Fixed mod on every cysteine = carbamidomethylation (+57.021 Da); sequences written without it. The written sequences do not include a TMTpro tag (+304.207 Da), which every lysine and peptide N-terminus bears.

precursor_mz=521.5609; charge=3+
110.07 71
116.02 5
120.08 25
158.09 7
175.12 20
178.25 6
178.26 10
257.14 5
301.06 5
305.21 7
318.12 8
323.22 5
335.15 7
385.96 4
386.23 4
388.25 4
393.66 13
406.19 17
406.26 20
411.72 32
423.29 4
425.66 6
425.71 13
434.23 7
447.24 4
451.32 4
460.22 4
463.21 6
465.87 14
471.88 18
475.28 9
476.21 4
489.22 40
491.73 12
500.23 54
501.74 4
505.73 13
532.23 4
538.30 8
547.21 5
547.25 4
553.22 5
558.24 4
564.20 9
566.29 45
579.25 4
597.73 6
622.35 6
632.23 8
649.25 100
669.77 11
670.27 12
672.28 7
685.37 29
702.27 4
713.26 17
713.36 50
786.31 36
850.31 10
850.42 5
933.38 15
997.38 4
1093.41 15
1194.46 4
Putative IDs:
- TCFHCM[Oxidation]ACR [near certain, 99%]
Modified residues: oxidation on M6; Monoisotopic mass: 1561.6583 Da; Backbone bonds with an ion: 8 of 8; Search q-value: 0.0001; Protein: Cysteine and glycine-rich protein 3 (Csrp3, P50462); Position in protein: 33-41; Organism: Mus musculus; Measured neutral mass: 1561.661 Da; Order not shown by the fragments: none
What each peak is:
175.12 → y1
335.15 → y2
406.19 → y3
553.22 → y4
713.26 → y5
850.31 → y6
425.66 → y6²⁺
997.38 → y7
406.26 → b1
566.29 → b2
713.36 → b3
850.42 → b4
425.71 → b4²⁺
505.73 → b5²⁺
579.25 → b6²⁺
158.09 → y1-NH3
318.12 → y2-NH3
489.22 → y4-CH4SO
649.25 → y5-CH4SO
786.31 → y6-CH4SO
393.66 → y6-CH4SO²⁺
933.38 → y7-CH4SO
1093.41 → y8-CH4SO
538.30 → a2
685.37 → a3
500.23 → p-CH4SO³⁺
110.07 → immonium H
120.08 → immonium F
305.21 → whole tag

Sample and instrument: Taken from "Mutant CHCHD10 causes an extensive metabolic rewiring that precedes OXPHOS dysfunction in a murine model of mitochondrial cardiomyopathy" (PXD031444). Source species: Mus musculus. Sample conditions: material: heart. enzyme=trypsin. Tandem mass spectra were obtained on Orbitrap Fusion Lumos by means of HCD fragmentation.